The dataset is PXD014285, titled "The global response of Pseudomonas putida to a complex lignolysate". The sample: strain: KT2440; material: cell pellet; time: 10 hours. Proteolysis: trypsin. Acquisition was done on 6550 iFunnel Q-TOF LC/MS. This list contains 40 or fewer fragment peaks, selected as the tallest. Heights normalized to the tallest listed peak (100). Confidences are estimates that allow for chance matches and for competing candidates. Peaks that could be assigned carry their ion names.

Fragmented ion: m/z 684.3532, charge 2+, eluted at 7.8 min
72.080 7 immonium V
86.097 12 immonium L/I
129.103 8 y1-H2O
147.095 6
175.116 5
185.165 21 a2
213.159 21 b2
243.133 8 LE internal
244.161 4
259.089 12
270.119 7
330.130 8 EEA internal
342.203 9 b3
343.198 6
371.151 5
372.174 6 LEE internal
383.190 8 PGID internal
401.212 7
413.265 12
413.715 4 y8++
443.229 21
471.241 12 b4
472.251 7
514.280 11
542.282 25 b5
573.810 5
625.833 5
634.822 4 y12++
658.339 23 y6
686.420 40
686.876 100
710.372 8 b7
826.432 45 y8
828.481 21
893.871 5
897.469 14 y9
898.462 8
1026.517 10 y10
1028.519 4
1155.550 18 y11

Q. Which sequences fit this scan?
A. VLEEAPAPGIDEK [99%]

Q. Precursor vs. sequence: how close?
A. The theoretical m/z is 684.3563, which gives an error of -4.5 ppm.

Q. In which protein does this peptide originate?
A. Biotin carboxylase (accC, Q88QD6), residues 242 to 254.

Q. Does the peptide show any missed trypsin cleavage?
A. None.